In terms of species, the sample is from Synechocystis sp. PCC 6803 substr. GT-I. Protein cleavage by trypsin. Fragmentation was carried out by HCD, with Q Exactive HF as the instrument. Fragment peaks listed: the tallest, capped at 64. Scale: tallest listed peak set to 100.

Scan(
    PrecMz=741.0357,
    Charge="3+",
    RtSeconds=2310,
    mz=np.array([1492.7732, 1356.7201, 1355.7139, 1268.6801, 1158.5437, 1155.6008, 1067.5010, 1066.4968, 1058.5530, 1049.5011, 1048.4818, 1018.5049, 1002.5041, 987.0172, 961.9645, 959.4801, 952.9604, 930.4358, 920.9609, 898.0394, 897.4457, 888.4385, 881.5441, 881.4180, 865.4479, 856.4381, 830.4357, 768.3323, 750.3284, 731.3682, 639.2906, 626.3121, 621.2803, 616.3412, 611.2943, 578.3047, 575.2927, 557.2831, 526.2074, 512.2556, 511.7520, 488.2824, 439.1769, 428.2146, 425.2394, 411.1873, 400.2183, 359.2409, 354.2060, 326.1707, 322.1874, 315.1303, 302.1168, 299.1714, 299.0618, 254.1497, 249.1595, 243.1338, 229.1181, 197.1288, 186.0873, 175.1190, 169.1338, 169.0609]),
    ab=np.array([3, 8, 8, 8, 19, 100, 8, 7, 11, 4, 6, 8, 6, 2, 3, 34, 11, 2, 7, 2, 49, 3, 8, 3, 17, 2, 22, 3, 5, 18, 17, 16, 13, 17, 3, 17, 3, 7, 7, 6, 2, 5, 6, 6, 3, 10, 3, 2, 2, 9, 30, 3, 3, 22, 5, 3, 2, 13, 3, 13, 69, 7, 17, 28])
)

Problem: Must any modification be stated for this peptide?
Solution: Yes, modified as follows: oxidation on M7.

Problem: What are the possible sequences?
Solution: GQLEPGM[Oxidation]HSIPVEVDQEIAR - near certain

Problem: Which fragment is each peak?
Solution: y10 (1155.6008); b2 (186.0873); y16^2 (897.4457); y8 (959.4801); b2-17 (169.0609); b3 (299.1714); y7 (830.4357); y6 (731.3682); y10^2 (578.3047); y16-64^2 (865.4479); int PGM[Oxidation]HSI (639.2906); int PV-28 (169.1338); y5 (616.3412); int PV (197.1288); int LE (243.1338); y9 (1058.5530); y17-18^2 (952.9604); b4-17 (411.1873); int PVE (326.1707); y18^2 (1018.5049); y11 (1268.6801); b10+i (1067.5010); y12+i (1356.7201); y12 (1355.7139); b10 (1066.4968); int PGM[Oxidation]HS (526.2074); y1 (175.1190); int PGM[Oxidation]H (439.1769); b4 (428.2146); b10-18 (1048.4818); b10-64 (1002.5041); y4 (488.2824); int PGM[Oxidation] (302.1168); y17^2 (961.9645); y13 (1492.7732); y16-18^2 (888.4385); a4 (400.2183); int PVEV (425.2394); int VE (229.1181); y3 (359.2409)

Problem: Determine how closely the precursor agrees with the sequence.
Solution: Calculated m/z: 741.0354; error: +0.4 ppm.

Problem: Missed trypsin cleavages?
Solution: It has none.